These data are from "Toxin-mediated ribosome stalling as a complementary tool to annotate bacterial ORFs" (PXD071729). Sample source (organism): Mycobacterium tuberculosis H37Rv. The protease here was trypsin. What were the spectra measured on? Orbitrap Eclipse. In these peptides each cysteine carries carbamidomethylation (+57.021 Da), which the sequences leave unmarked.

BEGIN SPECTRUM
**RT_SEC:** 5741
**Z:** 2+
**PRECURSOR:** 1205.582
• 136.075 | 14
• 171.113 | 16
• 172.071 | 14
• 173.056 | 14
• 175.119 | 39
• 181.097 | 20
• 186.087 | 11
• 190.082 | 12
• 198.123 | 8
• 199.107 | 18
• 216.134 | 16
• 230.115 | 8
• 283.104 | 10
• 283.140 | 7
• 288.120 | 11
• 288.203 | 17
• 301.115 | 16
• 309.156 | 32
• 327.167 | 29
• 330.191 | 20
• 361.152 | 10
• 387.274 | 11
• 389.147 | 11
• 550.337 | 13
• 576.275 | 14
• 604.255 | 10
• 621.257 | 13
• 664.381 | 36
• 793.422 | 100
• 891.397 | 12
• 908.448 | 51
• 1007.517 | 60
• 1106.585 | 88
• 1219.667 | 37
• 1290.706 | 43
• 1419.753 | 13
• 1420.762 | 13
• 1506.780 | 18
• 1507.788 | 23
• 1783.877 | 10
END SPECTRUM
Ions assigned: 175.119 = y1; 288.203 = y2; 387.274 = y3; 550.337 = y4; 664.381 = y5; 793.422 = y6; 908.448 = y7; 1007.517 = y8; 1106.585 = y9; 1219.667 = y10; 1290.706 = y11; 1419.753 = y12; 1506.780 = y13; 1783.877 = y16; 173.056 = b2; 301.115 = b3; 283.104 = b3-H2O; 171.113 = int(PT-CO); 181.097 = int(PT-H2O); 186.087 = int(GQ); 199.107 = int(PT); 230.115 = int(TQ); 283.140 = int(GQP); 288.120 = int(SEA); 309.156 = int(QPT-H2O); 327.167 = int(QPT); 136.075 = immonium Y; 1420.762 = y12 isotope; 1507.788 = y13 isotope
Candidates, best first:
1. DGQPTQGGYSEAIVVDENYVLR [confident, 99%]
Modified residues: none | Theoretical neutral mass: 2409.1448 Da | Matched intensity: 85% | Bond coverage: 16 of 21 | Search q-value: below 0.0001 | Protein's organism: Mycobacterium tuberculosis | Observed mass: 2409.149 Da